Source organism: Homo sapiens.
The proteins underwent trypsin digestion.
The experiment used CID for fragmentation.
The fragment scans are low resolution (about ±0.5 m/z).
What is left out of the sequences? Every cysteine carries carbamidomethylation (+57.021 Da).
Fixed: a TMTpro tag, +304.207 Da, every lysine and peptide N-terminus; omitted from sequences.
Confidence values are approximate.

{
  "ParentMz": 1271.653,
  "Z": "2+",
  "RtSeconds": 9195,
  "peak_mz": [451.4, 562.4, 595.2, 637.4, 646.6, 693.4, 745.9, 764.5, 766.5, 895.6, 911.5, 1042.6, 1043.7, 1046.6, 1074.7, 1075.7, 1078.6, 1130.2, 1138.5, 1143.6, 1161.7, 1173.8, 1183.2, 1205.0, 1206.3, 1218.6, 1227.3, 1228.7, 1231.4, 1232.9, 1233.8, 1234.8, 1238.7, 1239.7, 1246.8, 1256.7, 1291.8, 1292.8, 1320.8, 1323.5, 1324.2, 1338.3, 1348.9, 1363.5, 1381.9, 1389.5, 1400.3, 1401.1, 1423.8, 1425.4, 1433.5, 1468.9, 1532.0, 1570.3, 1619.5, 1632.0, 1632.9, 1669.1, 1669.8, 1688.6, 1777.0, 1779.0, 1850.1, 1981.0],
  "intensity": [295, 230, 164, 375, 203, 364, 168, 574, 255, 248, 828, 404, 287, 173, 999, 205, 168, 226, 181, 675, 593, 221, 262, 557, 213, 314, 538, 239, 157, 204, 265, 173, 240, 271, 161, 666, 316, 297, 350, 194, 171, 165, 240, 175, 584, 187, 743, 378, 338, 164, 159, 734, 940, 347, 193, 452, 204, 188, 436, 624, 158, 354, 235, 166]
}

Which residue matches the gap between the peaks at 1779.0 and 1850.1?
Spacing 71.1 -> alanine (A), residue mass 71.0.

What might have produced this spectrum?
QEMAFYSLPEFEEWK
Confidence: 0.99

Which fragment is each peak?
1074.7,b6
911.5,b5
1468.9,y9
1143.6,b7-H2O
1256.7,b8-H2O
1161.7,b7
1381.9,y8
764.5,b4
1632.0,y10
1042.6,y5
637.4,y2
693.4,b3
1779.0,y11
451.4,y1
1043.7,y5+i
766.5,y3
895.6,y4
1850.1,y12
562.4,b2
1075.7,b6+i
1632.9,y10+i
1046.6,a6 or y14-H2O^2
1981.0,y13
1246.8,a8
1777.0,b12